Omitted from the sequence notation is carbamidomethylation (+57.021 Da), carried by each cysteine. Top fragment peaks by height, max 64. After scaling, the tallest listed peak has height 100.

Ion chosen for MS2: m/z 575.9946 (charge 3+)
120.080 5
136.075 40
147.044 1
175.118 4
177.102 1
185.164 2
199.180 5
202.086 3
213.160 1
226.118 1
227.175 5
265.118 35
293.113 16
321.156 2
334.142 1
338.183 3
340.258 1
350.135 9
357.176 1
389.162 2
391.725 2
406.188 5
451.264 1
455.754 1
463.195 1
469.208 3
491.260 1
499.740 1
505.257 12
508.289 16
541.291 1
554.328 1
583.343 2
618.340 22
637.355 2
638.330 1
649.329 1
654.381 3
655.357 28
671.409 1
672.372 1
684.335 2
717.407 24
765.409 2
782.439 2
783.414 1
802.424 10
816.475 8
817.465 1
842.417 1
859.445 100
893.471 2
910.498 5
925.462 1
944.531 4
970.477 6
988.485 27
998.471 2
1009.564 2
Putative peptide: LLLENAQQVVLVCAR
Assignment confidence: very high
Modifications: only the fixed ones; Error: +0.7 ppm; Explained intensity: 25%; Bond coverage: 11 of 14; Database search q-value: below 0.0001; Protein match: Probable imidazolonepropionase (Amdhd1, Q9DBA8); Protein positions: 7-21; Protein's organism: Mus musculus
Annotated peaks: 175.12 [y(1)]; 199.18 [a(2)]; 227.18 [b(2)]; 340.26 [b(3)]; 357.18 [internal LEN]; 389.16 [y(3)-NH3]; 406.19 [y(3)]; 505.26 [y(4)]; 583.34 [b(5)]; 618.34 [y(5)]; 637.36 [b(6)-NH3]; 654.38 [b(6)]; 717.41 [y(6)]; 765.41 [b(7)-NH3]; 782.44 [b(7)]; 816.48 [y(7)]; 893.47 [b(8)-NH3]; 910.50 [b(8)]; 944.53 [y(8)]; 1009.56 [b(9)]
Apparently also in the isolation window: YEGFFGLYR [z=2] - 293.11 [b(2)]; 338.18 [y(2)]; 350.14 [b(3)]; 451.26 [y(3)]; 508.29 [y(4)]; 655.36 [y(5)]; 802.42 [y(6)]; 859.45 [y(7)]; 988.49 [y(8)]

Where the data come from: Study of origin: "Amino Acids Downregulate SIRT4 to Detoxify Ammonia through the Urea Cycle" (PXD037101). Species of origin: Mus musculus. Experimental condition: material: liver; extract: carbamyl-lysine peptide immunoenrichment. The digestion used trypsin. The instrument in this experiment was Orbitrap Fusion Lumos; ions were fragmented by HCD.